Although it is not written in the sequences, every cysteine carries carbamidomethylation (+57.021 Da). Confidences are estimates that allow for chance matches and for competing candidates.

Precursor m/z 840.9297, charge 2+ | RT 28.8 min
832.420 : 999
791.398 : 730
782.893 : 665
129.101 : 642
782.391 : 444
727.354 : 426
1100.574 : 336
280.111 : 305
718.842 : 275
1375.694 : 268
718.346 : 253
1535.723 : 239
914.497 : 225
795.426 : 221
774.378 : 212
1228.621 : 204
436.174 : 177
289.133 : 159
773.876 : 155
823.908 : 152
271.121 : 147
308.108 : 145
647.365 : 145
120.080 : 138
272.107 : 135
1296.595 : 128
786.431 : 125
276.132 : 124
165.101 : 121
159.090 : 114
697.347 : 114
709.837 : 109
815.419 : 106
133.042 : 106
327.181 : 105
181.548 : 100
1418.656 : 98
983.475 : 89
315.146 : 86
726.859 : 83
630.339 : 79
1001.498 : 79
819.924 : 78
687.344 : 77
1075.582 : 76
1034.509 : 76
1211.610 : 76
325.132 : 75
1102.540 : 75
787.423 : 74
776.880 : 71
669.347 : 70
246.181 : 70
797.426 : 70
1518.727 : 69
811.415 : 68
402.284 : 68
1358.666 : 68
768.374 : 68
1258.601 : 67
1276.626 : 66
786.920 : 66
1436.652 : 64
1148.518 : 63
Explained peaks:
y2 246.181
y3 402.284
y5 647.365
y11++ 776.880
b2 289.133
b7 1034.509
b10++ 718.346
b11++ 782.391
y5-NH3 630.339
y6-NH3 786.431
y7-NH3 914.497
y8-NH3 1100.574
y9-NH3 1228.621
y10-NH3 1375.694
y11-NH3 1535.723
y11-NH3++ 768.374
b2-H2O 271.121
b2-NH3 272.107
b10-NH3 1418.656
b10-NH3++ 709.837
b11-NH3++ 773.876
precursor-NH3++ 832.420
FQ internal 276.132
CF-CO internal 280.111
CF internal 308.108
QW internal 315.146
imm. F 120.080
imm. C(cam) 133.042
imm. W 159.090
b10++ M+1 718.842
b11-NH3++ M+1 774.378
b11++ M+1 782.893
Likeliest peptide: KCFQWQRNMRKV, confident
Calculated monoisotopic mass: 1679.8501 Da; Precursor mass error: -3.1 ppm; Share of listed intensity explained: 60%; Bond coverage: 6 of 11; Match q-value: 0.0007; Protein: Lactotransferrin (LTF, P02788); Position in protein: 37-48; Organism: Homo sapiens; Stretches of unproven order: F3-R7, N8-M9

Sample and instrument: This sample is of Homo sapiens origin. There was no protease digestion in this experiment. Spectra were recorded on Orbitrap Eclipse using HCD fragmentation.